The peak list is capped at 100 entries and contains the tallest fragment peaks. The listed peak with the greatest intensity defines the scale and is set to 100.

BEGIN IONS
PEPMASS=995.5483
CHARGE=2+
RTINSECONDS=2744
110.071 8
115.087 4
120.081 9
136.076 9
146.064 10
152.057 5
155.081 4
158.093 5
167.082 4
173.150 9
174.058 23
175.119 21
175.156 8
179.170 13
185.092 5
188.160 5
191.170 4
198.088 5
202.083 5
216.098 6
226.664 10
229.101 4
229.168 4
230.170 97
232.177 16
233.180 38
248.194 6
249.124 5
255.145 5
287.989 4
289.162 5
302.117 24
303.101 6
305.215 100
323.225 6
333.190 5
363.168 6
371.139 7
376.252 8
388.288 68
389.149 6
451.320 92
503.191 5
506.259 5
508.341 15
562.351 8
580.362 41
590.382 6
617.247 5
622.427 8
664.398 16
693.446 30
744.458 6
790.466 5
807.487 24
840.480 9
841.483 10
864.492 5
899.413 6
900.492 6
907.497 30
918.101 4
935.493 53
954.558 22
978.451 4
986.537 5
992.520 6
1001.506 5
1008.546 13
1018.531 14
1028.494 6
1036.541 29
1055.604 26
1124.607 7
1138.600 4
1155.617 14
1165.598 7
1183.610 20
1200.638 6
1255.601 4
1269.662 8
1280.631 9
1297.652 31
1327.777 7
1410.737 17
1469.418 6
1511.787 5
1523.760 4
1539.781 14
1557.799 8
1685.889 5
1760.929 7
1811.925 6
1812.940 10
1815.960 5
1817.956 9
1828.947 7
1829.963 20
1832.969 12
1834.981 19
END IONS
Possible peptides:
  (ac)-MQSNK(tmtpro)TFNLEK(tmtpro), near certain
PTMs: acetylation on the N-terminus, a TMTpro tag on K5 and a TMTpro tag on K11
Elemental formula: C75[13C]14H146N18[15N]4O26S
Matched intensity: 51%
Bond coverage: 10 of 10
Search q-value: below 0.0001
Source protein: Non-POU domain-containing octamer-binding protein (NONO, Q15233)
Protein positions: 1-11
Protein's organism: Homo sapiens
Neutral mass: 1989.082 Da
Assigned peaks:
451.320  y1
580.362  y2
693.446  y3
807.487  y4
954.558  y5
1055.604  y6
744.458  y7++
174.058  b1
302.117  b2
389.149  b3
503.191  b4
935.493  b5
1036.541  b6
1183.610  b7
1297.652  b8
1410.737  b9
1539.781  b10
562.351  y2-H2O
790.466  y4-NH3
371.139  b3-H2O
1018.531  b6-H2O
1165.598  b7-H2O
1280.631  b8-NH3
146.064  a1
907.497  a5
1008.546  a6
1155.617  a7
1269.662  a8
1511.787  a10
986.537  parent-H2O++
363.168  TFN internal
120.081  immonium F
305.215  tag ion

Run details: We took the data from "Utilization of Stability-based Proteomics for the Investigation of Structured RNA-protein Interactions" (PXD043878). Material from Homo sapiens was analysed. Conditions of this sample: strain: LNCaP; material: nuclear lysate. Digestion enzyme: trypsin. Setup: Orbitrap Exploris 480, HCD.